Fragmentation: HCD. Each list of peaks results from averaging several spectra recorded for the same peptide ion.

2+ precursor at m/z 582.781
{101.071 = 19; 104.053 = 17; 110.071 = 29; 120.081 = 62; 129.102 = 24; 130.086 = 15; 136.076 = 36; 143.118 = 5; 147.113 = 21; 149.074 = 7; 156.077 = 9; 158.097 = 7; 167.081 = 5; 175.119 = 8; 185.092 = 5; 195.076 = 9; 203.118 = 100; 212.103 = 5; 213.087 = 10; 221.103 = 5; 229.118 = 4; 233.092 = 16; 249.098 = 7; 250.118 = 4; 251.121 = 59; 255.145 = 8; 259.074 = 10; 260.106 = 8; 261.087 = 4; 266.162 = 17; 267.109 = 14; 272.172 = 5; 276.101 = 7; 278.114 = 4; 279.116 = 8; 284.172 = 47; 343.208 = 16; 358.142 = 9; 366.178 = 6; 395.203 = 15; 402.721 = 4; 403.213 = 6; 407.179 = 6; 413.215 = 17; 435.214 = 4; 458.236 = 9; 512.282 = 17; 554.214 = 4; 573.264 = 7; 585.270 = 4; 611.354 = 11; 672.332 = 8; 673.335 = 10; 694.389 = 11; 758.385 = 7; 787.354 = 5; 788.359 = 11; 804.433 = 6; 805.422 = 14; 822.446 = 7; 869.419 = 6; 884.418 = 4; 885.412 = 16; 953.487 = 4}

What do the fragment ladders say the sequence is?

Precursor record: m/z 582.781 | charge 2+ | neutral mass 1163.547 Da.

The y-ion series, read from the C-terminus, with a start of 19.018 (water plus a proton):
y1 147.113: +128.095 = K
y2 284.172: +137.059 = H
y3 413.215: +129.043 = E
y4 512.282: +99.067 = V
y5 611.354: +99.072 = V
y6 758.385: +147.031 = M(+15.99)
From the last y ion to the whole peptide (MH+): 406.17 = a stretch that the mass alone does not identify

The b ladder begins at 1.007 (a proton) and is read from the N-terminus:
b2 279.116: +278.109 = possibly D + Y, or F + M (order not shown)
b3 407.179: +128.063 = Q
b4 554.214: +147.035 = M(+15.99)

The steps fix {278.109}QM[Oxidation]VVEHK, where a mass stands for residues that they leave open.

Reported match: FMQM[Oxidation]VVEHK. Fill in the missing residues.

Gap 278.109 -> FM (278.109)
Calculated mass 1163.547 Da; observed 1163.547 Da.

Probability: 99%
Identified fragments: 120.081 immonium F, 251.121 a2, 284.172 y2, 110.071 immonium H, 129.102 y1-H2O, 147.113 y1, 101.071 immonium Q, 266.162 y2-H2O, 104.053 immonium M, 512.282 y4, 413.215 y3, 395.203 y3-H2O, 130.086 y1-NH3, 694.389 y6-CH4SO, 611.354 y5, 279.116 b2, 758.385 y6, 822.446 y7-CH4SO, 366.178 VEH internal, 869.419 y7-NH3, 407.179 b3, 953.487 y8-CH4SO, 435.214 y7-NH3++, 554.214 b4